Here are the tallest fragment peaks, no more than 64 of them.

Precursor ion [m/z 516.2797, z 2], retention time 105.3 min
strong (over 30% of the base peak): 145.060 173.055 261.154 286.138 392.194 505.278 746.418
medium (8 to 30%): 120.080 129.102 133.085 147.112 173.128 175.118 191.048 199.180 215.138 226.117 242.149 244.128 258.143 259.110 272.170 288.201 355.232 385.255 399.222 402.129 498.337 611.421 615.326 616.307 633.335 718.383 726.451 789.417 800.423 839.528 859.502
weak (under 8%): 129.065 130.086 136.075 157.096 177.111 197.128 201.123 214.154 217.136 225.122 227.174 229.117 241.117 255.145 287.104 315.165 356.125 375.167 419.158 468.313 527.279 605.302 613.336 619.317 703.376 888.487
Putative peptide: (carb)-EILQIMNK
Confidence: 0.99
Mods: carbamylation on the N-terminus | Bonds covered: 7 of 7 | Measured neutral mass: 1030.545 Da
Assignments: b1 (173.06), y6 (746.42), b2 (286.14), y2 (261.15), a1 (145.06), y3 (392.19), y4 (505.28), y5 (633.34), internal-LQ (242.15), internal-ILQ (355.23), y1-H2O (129.10), y5-NH3 (616.31), y7 (859.50), y2-NH3 (244.13), y1 (147.11), b3 (399.22), a2 (258.14), internal-IL-CO (199.18), y1-NH3 (130.09), internal-IL (227.17), internal-LQ-CO (214.15), y3-NH3 (375.17), b4 (527.28), internal-ILQI (468.31)

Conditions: The origin of the sample is Homo sapiens. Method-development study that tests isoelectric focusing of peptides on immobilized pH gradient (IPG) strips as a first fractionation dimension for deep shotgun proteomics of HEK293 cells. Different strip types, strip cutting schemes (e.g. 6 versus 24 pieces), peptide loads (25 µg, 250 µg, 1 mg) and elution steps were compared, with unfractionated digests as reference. Conditions of this sample: run type: fraction series; strain: HEK293; material: cells; dose: 1 mg peptide; fraction: 01. Digestion protease: trypsin. Fragmentation technique: HCD.